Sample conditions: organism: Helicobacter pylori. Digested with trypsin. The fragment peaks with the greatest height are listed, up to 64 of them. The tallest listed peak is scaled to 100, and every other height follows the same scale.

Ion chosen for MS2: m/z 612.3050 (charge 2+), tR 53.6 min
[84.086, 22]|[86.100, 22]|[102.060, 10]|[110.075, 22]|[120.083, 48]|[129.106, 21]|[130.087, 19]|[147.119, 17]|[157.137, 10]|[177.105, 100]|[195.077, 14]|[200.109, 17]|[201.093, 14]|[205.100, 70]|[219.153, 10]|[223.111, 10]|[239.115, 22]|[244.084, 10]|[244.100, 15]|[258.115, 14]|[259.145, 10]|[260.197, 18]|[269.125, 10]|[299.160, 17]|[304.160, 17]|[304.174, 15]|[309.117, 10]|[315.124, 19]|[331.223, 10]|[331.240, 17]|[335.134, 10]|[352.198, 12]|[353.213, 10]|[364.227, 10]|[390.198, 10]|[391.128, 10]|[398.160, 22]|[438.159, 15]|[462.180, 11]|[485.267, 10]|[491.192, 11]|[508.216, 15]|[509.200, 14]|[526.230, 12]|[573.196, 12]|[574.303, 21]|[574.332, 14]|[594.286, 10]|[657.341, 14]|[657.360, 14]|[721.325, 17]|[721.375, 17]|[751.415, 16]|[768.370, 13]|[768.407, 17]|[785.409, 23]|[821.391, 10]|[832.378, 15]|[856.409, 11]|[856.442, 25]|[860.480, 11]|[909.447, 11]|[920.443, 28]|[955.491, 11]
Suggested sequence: GFVAQM(+15.99)GGEAIK 90%
PTMs: oxidation on M6
Calculated mass: 1222.6016 Da
Error: -5.0 ppm
Explained intensity: 34%
Bond coverage: 4 of 11
Protein: Bifunctional DNA-directed RNA polymerase subunit beta-beta' (rpoBC, O25806)
Position in protein: 1564-1575
Taxon: Helicobacter pylori
Observed mass: 1222.595 Da
Residues whose order the peaks leave open: G1-F2, A4-E9, I11-K12
Marked peaks:
ion	m/z
imm. F	120.083
y1-NH3	130.087
a2	177.105
b2	205.100
y2	260.197
b3	304.160
y3	331.240
internal M(+15.99)GGE	391.128
y7-CH4SO	657.360
y8-CH4SO	785.409
y8-NH3	832.378
y9	920.443